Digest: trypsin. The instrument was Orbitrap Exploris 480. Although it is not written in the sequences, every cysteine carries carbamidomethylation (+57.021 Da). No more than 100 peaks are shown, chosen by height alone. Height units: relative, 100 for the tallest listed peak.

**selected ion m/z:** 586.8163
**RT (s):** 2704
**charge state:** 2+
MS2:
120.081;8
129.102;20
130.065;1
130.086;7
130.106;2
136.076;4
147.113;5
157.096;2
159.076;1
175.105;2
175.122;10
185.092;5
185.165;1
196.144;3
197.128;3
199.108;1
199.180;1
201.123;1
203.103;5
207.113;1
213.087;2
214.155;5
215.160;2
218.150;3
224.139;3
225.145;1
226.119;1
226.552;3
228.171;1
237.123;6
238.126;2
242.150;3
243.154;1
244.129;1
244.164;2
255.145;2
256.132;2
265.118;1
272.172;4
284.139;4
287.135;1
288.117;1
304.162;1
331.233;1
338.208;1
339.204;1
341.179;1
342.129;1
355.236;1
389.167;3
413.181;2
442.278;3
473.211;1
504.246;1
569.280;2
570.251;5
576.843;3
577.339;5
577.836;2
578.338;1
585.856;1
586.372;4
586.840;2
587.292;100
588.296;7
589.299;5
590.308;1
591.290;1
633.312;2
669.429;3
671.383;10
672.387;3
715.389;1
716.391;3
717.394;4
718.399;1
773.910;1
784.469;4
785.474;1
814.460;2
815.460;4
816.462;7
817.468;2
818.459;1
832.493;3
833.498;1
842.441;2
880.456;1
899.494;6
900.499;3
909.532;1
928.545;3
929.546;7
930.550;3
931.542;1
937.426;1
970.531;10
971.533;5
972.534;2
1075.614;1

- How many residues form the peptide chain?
  Residue count: 11.

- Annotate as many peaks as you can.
  970.531 -> y9+; 671.383 -> y6+; 175.122 -> y1+; 899.494 -> y8+; 185.092 -> b2-H2O+; 971.533 -> y9+ iso1; 203.103 -> b2+; 784.469 -> y7+; 272.172 -> y2+; 389.167 -> b4+; 672.387 -> y6+ iso1; 900.499 -> y8+ iso1; 442.278 -> y4+; 255.145 -> y2-NH3+; 972.534 -> y9+ iso2; 256.132 -> b3-H2O+; 785.474 -> y7+ iso1; 287.135 -> TQG internal; 288.117 -> TAD internal

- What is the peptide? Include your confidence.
  TTADITQGLPR 99%

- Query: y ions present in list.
  y1, y2, y4, y6, y7, y8 and y9.

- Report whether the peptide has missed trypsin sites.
  Zero missed sites.

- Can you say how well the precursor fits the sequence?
  Calculated m/z 586.8171 implies an error of -1.4 ppm.